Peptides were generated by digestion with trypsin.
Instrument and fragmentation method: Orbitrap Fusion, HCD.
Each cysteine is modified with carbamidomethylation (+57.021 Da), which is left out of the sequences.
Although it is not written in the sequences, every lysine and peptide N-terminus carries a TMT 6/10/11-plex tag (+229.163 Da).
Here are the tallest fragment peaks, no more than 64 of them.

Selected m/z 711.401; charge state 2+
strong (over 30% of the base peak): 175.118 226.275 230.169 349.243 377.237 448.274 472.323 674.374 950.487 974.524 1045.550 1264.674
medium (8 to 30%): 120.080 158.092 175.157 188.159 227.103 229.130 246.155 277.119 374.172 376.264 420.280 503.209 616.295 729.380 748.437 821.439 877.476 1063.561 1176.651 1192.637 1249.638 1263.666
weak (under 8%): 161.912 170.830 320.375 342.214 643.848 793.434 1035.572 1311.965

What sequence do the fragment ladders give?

The uncharged mass of the precursor at m/z 711.401 (2+) is 1420.787 Da.

Start at 19.018 (water plus a proton) and follow the y series from the C-terminus:
y1 175.118: +156.100 = R
y2 246.155: +71.037 = A
y4 472.323: +226.168 = maybe L/I + L/I
y6 748.437: +276.114 = possibly E + F
y7 877.476: +129.039 = E
y8 974.524: +97.048 = P
y9 1045.550: +71.026 = A
End of the y ladder to MH+: 376.24 = F with the terminal +229.16

Take a proton (1.007) as the start and read the b series from the N-terminus:
b1 377.237: +376.230 = F with the terminal +229.16
b2 448.274: +71.037 = A
b4 674.374: +226.100 = possibly E + P
b5 821.439: +147.065 = F
b6 950.487: +129.048 = E
b7 1063.561: +113.074 = L/I
b8 1176.651: +113.090 = L/I
Taking water and the last b ion from MH+ leaves 227.13 = possibly A + R, or L/I + N, or Q + V

The matched peptide is FAPEFELLAR, calculated mass 1420.792 Da. Note that the steps do not separate L from I.

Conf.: secure, 99%
Fragment matches: y1 = 175.118, y2 = 246.155, y4 = 472.323, y6 = 748.437, y7 = 877.476, y8 = 974.524, y9 = 1045.550, b1 = 377.237, b2 = 448.274, b4 = 674.374, b5 = 821.439, b6 = 950.487, b7 = 1063.561, b8 = 1176.651, y1-NH3 = 158.092, y2-NH3 = 229.130, y3-NH3 = 342.214, a1 = 349.243, a2 = 420.280, a7 = 1035.572, internal-PE = 227.103, internal-EF = 277.119, internal-PEF = 374.172, internal-PEFE = 503.209, internal-PEFEL = 616.295, internal-PEFELL = 729.380, imm F = 120.080, intact tag = 230.169